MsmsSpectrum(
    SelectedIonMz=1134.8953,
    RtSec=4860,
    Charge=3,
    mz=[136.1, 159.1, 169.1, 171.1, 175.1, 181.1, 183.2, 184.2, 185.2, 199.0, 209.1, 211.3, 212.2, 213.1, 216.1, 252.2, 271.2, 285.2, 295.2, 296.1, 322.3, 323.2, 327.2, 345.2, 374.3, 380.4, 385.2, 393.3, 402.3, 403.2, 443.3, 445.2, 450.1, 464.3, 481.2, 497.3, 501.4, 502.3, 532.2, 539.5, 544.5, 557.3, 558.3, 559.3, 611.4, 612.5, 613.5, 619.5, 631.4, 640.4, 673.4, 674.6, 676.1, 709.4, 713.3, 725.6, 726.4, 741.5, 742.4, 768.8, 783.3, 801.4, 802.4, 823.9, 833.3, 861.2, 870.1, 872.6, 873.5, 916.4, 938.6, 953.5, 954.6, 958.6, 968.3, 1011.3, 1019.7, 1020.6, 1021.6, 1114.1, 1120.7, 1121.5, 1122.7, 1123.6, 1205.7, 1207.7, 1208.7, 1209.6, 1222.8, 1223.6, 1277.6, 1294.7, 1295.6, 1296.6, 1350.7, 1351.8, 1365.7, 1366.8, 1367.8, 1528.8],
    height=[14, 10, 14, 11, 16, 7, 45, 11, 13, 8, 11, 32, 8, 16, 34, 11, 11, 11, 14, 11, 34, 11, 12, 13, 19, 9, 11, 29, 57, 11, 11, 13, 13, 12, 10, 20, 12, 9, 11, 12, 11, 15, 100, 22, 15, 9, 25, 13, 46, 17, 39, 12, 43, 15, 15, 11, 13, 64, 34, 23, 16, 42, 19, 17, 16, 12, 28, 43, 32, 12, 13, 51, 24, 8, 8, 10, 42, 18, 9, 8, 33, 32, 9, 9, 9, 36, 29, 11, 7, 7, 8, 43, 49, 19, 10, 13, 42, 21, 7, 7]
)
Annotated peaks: 136.1 [Y immonium], 175.1 [y1], 185.2 [b2], 271.2 [y2-NH3], 322.3 [b3], 345.2 [y3], 393.3 [b4], 402.3 [y4], 403.2 [y4 13C], 501.4 [y5], 558.3 [y6], 559.3 [y6 13C], 613.5 [b6], 640.4 [b13 2+], 673.4 [y7], 674.6 [y7 13C], 676.1 [b14 2+], 725.6 [b15 2+], 741.5 [b7], 742.4 [b7 13C], 801.4 [y8], 802.4 [y8 13C], 823.9 [b17-H2O 2+], 833.3 [b17 2+], 870.1 [y17 2+], 872.6 [y9 or b18-H2O 2+], 953.5 [b9], 954.6 [b9 13C], 1019.7 [y10 or b20 2+], 1120.7 [y11], 1207.7 [y12], 1208.7 [y12 13C], 1222.8 [b12], 1277.6 [y13-NH3], 1294.7 [y13], 1350.7 [b14], 1365.7 [y14], 1366.8 [y14 13C], 1528.8 [y15]
Matches:
* AIHAGYQPDPATGAVNTPIYASSTFAQDGVGGLR, probability 99%
Formula: C150H228N42O49
Precursor error: +0.0 ppm
Matched intensity: 54%
From protein: Cystathionine gamma-synthase (metB, I7GDT7)
Residues: 14-47
Observed mass: 3401.664 Da

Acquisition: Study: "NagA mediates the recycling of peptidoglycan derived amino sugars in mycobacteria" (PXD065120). Species: Mycolicibacterium smegmatis. Conditions of this sample: material: whole cells; medium: Middlebrook 7H9; time: mid-exponential phase (OD600 0.8); genotype: wild type. Proteolysis was carried out with trypsin. Spectra from Orbitrap Fusion. Fragments were measured at unit resolution, so match them within 0.5 m/z.